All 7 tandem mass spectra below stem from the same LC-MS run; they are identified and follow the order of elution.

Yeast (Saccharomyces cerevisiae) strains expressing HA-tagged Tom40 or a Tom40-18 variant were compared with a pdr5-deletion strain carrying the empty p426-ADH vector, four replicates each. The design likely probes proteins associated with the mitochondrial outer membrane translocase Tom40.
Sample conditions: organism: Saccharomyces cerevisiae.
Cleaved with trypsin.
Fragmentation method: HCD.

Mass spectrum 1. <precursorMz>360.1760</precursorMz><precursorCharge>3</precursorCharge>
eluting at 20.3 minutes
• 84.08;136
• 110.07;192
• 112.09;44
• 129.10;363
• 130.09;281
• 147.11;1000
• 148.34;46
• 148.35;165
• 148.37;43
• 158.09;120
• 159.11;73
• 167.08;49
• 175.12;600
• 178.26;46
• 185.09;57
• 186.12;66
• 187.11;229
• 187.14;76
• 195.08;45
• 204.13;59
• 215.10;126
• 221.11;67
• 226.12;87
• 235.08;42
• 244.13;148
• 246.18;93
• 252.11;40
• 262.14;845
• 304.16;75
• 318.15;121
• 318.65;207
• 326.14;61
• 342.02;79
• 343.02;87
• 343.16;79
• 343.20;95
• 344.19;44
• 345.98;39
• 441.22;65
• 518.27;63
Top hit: NHTAHNQTR, strong, 90%
Ions assigned:
• 84.08;136 (?)
• 110.07;192 (immonium H)
• 112.09;44 (immonium R-NH3)
• 129.10;363 (?)
• 130.09;281 (?)
• 147.11;1000 (?)
• 148.34;46 (?)
• 148.35;165 (?)
• 148.37;43 (?)
• 158.09;120 (y1-NH3)
• 159.11;73 (?)
• 167.08;49 (?)
• 175.12;600 (y1)
• 178.26;46 (?)
• 185.09;57 (?)
• 186.12;66 (?)
• 187.11;229 (?)
• 187.14;76 (?)
• 195.08;45 (?)
• 204.13;59 (?)
• 215.10;126 (?)
• 221.11;67 (?)
• 226.12;87 (?)
• 235.08;42 (b2-NH3)
• 244.13;148 (?)
• 246.18;93 (?)
• 252.11;40 (b2)
• 262.14;845 (?)
• 304.16;75 (?)
• 318.15;121 (?)
• 318.65;207 (?)
• 326.14;61 (?)
• 342.02;79 (?)
• 343.02;87 (?)
• 343.16;79 (?)
• 343.20;95 (?)
• 344.19;44 (?)
• 345.98;39 (?)
• 441.22;65 (?)
• 518.27;63 (y4)

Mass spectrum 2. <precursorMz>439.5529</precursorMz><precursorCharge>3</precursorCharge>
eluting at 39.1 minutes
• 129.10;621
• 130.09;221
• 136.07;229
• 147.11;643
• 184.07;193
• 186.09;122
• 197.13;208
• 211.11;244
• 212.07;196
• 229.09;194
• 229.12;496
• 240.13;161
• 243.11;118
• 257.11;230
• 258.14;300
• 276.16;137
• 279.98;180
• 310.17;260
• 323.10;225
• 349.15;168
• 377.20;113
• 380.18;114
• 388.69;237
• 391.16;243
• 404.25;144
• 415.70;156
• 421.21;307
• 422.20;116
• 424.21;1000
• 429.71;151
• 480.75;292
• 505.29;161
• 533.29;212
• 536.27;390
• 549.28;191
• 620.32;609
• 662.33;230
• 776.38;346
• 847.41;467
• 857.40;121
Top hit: NNQIANEEKEK, very strong, 99%
Ions assigned:
• 129.10;621 (y1-H2O)
• 130.09;221 (y1-NH3)
• 136.07;229 (?)
• 147.11;643 (y1)
• 184.07;193 (?)
• 186.09;122 (int(AN))
• 197.13;208 (?)
• 211.11;244 (?)
• 212.07;196 (b2-NH3)
• 229.09;194 (b2)
• 229.12;496 (?)
• 240.13;161 (?)
• 243.11;118 (int(NQ))
• 257.11;230 (?)
• 258.14;300 (y2-H2O)
• 276.16;137 (y2)
• 279.98;180 (?)
• 310.17;260 (?)
• 323.10;225 (?)
• 349.15;168 (?)
• 377.20;113 (?)
• 380.18;114 (?)
• 388.69;237 (y6++)
• 391.16;243 (?)
• 404.25;144 (y3)
• 415.70;156 (y7-NH3++)
• 421.21;307 (?)
• 422.20;116 (?)
• 424.21;1000 (y7++)
• 429.71;151 (?)
• 480.75;292 (y8++)
• 505.29;161 (?)
• 533.29;212 (y4)
• 536.27;390 (y9-NH3++)
• 549.28;191 (?)
• 620.32;609 (?)
• 662.33;230 (y5)
• 776.38;346 (y6)
• 847.41;467 (y7)
• 857.40;121 (?)

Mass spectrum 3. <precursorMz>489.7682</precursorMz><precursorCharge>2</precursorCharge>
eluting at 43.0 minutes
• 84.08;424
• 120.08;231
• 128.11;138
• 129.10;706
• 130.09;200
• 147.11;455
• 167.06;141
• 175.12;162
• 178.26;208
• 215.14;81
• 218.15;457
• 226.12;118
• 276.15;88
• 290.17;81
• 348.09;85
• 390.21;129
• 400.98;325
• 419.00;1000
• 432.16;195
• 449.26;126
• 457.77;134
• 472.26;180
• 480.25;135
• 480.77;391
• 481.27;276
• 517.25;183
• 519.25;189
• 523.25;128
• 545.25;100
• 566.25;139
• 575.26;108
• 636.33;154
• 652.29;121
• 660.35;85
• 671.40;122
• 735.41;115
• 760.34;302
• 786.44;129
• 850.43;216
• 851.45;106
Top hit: KDVLGM[Oxidation]TAK, very strong, 99%
Ions assigned:
• 84.08;424 (immonium K-NH3)
• 120.08;231 (?)
• 128.11;138 (?)
• 129.10;706 (y1-H2O)
• 130.09;200 (y1-NH3)
• 147.11;455 (y1)
• 167.06;141 (?)
• 175.12;162 (?)
• 178.26;208 (?)
• 215.14;81 (?)
• 218.15;457 (y2)
• 226.12;118 (b2-H2O)
• 276.15;88 (?)
• 290.17;81 (?)
• 348.09;85 (?)
• 390.21;129 (?)
• 400.98;325 (?)
• 419.00;1000 (?)
• 432.16;195 (?)
• 449.26;126 (?)
• 457.77;134 (parent-CH4SO++)
• 472.26;180 (?)
• 480.25;135 (?)
• 480.77;391 (?)
• 481.27;276 (?)
• 517.25;183 (?)
• 519.25;189 (?)
• 523.25;128 (y5)
• 545.25;100 (?)
• 566.25;139 (?)
• 575.26;108 (?)
• 636.33;154 (y6)
• 652.29;121 (?)
• 660.35;85 (?)
• 671.40;122 (y7-CH4SO)
• 735.41;115 (y7)
• 760.34;302 (?)
• 786.44;129 (?)
• 850.43;216 (y8)
• 851.45;106 (?)

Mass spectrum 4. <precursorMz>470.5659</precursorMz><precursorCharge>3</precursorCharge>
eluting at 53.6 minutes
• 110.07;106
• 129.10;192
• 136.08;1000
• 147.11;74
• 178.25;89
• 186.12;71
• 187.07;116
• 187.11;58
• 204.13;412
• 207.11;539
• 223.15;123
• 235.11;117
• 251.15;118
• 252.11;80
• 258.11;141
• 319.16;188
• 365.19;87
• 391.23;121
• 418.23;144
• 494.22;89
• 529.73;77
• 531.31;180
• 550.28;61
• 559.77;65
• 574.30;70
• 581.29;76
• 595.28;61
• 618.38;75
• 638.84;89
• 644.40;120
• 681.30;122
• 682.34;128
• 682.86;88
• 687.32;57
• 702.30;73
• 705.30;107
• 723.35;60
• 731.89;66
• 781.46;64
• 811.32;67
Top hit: GGHIPWNDEKEK, strong, 90%
Ions assigned:
• 110.07;106 (immonium H)
• 129.10;192 (y1-H2O)
• 136.08;1000 (?)
• 147.11;74 (y1)
• 178.25;89 (?)
• 186.12;71 (?)
• 187.07;116 (?)
• 187.11;58 (?)
• 204.13;412 (?)
• 207.11;539 (?)
• 223.15;123 (?)
• 235.11;117 (?)
• 251.15;118 (?)
• 252.11;80 (b3)
• 258.11;141 (?)
• 319.16;188 (?)
• 365.19;87 (b4)
• 391.23;121 (?)
• 418.23;144 (?)
• 494.22;89 (?)
• 529.73;77 (?)
• 531.31;180 (?)
• 550.28;61 (?)
• 559.77;65 (?)
• 574.30;70 (?)
• 581.29;76 (?)
• 595.28;61 (?)
• 618.38;75 (?)
• 638.84;89 (?)
• 644.40;120 (?)
• 681.30;122 (?)
• 682.34;128 (?)
• 682.86;88 (?)
• 687.32;57 (?)
• 702.30;73 (?)
• 705.30;107 (?)
• 723.35;60 (?)
• 731.89;66 (?)
• 781.46;64 (?)
• 811.32;67 (?)

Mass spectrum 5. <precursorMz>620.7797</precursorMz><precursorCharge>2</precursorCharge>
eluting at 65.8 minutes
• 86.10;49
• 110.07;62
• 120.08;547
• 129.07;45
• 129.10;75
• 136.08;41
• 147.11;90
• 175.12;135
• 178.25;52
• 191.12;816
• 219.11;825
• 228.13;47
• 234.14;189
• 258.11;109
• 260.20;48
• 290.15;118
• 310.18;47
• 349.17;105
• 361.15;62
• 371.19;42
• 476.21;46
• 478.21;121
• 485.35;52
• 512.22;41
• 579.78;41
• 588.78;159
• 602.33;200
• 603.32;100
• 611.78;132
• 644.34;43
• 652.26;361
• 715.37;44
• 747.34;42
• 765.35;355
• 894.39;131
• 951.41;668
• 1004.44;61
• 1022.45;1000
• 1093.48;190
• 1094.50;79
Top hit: FAAGELC[+71.0371]EDSK, strong, 90%
Ions assigned:
• 86.10;49 (immonium L/I)
• 110.07;62 (?)
• 120.08;547 (immonium F)
• 129.07;45 (int(AG))
• 129.10;75 (y1-H2O)
• 136.08;41 (?)
• 147.11;90 (y1)
• 175.12;135 (?)
• 178.25;52 (?)
• 191.12;816 (a2)
• 219.11;825 (b2)
• 228.13;47 (?)
• 234.14;189 (y2)
• 258.11;109 (int(AGE))
• 260.20;48 (?)
• 290.15;118 (b3)
• 310.18;47 (?)
• 349.17;105 (y3)
• 361.15;62 (?)
• 371.19;42 (?)
• 476.21;46 (?)
• 478.21;121 (y4)
• 485.35;52 (?)
• 512.22;41 (?)
• 579.78;41 (?)
• 588.78;159 (?)
• 602.33;200 (?)
• 603.32;100 (?)
• 611.78;132 (parent-H2O++)
• 644.34;43 (?)
• 652.26;361 (y5)
• 715.37;44 (?)
• 747.34;42 (y6-H2O)
• 765.35;355 (y6)
• 894.39;131 (y7)
• 951.41;668 (y8)
• 1004.44;61 (y9-H2O)
• 1022.45;1000 (y9)
• 1093.48;190 (y10)
• 1094.50;79 (?)

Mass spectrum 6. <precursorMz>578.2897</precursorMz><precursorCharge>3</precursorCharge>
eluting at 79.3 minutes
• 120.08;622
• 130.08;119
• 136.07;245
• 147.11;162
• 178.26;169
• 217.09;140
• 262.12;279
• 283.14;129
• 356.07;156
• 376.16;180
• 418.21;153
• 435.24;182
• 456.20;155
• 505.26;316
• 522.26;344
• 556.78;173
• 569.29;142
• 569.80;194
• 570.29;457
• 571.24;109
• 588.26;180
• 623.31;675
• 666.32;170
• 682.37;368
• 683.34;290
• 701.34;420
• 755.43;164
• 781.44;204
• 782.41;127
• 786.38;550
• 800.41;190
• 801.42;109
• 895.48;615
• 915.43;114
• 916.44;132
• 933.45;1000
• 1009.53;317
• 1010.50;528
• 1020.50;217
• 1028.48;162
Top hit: EKDTNIVFYTSPYR, very strong, 99%
Ions assigned:
• 120.08;622 (immonium F)
• 130.08;119 (?)
• 136.07;245 (immonium Y)
• 147.11;162 (?)
• 178.26;169 (?)
• 217.09;140 (?)
• 262.12;279 (?)
• 283.14;129 (?)
• 356.07;156 (?)
• 376.16;180 (?)
• 418.21;153 (y3-NH3)
• 435.24;182 (y3)
• 456.20;155 (b4-H2O)
• 505.26;316 (?)
• 522.26;344 (y4)
• 556.78;173 (?)
• 569.29;142 (?)
• 569.80;194 (?)
• 570.29;457 (?)
• 571.24;109 (b5-NH3)
• 588.26;180 (b5)
• 623.31;675 (y5)
• 666.32;170 (?)
• 682.37;368 (?)
• 683.34;290 (b6-H2O)
• 701.34;420 (b6)
• 755.43;164 (?)
• 781.44;204 (?)
• 782.41;127 (b7-H2O)
• 786.38;550 (y6)
• 800.41;190 (b7)
• 801.42;109 (?)
• 895.48;615 (?)
• 915.43;114 (y7-H2O)
• 916.44;132 (?)
• 933.45;1000 (y7)
• 1009.53;317 (?)
• 1010.50;528 (?)
• 1020.50;217 (?)
• 1028.48;162 (?)

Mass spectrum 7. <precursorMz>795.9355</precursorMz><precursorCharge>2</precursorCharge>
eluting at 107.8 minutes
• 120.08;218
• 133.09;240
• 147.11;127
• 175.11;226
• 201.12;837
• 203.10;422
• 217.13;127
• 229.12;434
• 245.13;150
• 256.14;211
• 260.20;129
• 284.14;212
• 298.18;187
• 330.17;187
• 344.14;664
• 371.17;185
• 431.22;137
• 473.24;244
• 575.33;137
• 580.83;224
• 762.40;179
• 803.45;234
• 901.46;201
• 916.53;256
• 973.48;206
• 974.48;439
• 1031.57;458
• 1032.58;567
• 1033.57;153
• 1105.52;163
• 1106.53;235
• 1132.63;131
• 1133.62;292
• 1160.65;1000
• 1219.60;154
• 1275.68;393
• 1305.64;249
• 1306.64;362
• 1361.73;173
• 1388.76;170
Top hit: TTIDPFLDLSLDIK, very strong, 99%
Ions assigned:
• 120.08;218 (immonium F)
• 133.09;240 (?)
• 147.11;127 (y1)
• 175.11;226 (a2)
• 201.12;837 (?)
• 203.10;422 (b2)
• 217.13;127 (?)
• 229.12;434 (?)
• 245.13;150 (?)
• 256.14;211 (?)
• 260.20;129 (y2)
• 284.14;212 (?)
• 298.18;187 (b3-H2O)
• 330.17;187 (int(TID))
• 344.14;664 (?)
• 371.17;185 (?)
• 431.22;137 (b4)
• 473.24;244 (int(IDPF))
• 575.33;137 (y5)
• 580.83;224 (y10++)
• 762.40;179 (?)
• 803.45;234 (y7)
• 901.46;201 (?)
• 916.53;256 (y8)
• 973.48;206 (?)
• 974.48;439 (?)
• 1031.57;458 (?)
• 1032.58;567 (?)
• 1033.57;153 (?)
• 1105.52;163 (?)
• 1106.53;235 (?)
• 1132.63;131 (?)
• 1133.62;292 (?)
• 1160.65;1000 (y10)
• 1219.60;154 (?)
• 1275.68;393 (y11)
• 1305.64;249 (?)
• 1306.64;362 (?)
• 1361.73;173 (?)
• 1388.76;170 (y12)